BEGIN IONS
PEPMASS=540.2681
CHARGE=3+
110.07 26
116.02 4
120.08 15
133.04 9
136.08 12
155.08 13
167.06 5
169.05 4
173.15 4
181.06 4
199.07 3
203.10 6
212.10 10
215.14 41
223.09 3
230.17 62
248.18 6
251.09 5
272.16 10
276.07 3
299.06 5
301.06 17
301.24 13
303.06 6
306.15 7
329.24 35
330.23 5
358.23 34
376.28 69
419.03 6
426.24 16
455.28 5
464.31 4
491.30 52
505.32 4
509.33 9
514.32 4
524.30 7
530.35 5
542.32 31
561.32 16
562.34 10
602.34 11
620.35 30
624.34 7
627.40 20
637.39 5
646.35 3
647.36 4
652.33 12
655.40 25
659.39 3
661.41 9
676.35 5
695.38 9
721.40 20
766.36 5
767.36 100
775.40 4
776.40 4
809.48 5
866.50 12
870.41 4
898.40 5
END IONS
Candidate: (tmt)-VYC(cam)N(deam)MTEDK(tmt) (almost certain, 99%)
Molecular formula: C63[13C]8H113N13[15N]2O23S2; Calculated mass: 1617.7784 Da; Share of listed intensity explained: 49%; Bond coverage: 7 of 8; From protein: Contactin-associated protein-like 2 (Cntnap2, Q9CPW0); Protein positions: 627-635
Peaks accounted for: y1 376.28, y2 491.30, y3 620.35, y4 721.40, b1 329.24, b3 652.33, b4 767.36, b5 898.40, y3-H2O 602.34, a1 301.24, a2 464.31, a3 624.34, a5 870.41, int(C(cam)N(deam)) 276.07, C(cam) immonium 133.04, Y immonium 136.08, tag ion 230.17

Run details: The sample was prepared from Mus musculus. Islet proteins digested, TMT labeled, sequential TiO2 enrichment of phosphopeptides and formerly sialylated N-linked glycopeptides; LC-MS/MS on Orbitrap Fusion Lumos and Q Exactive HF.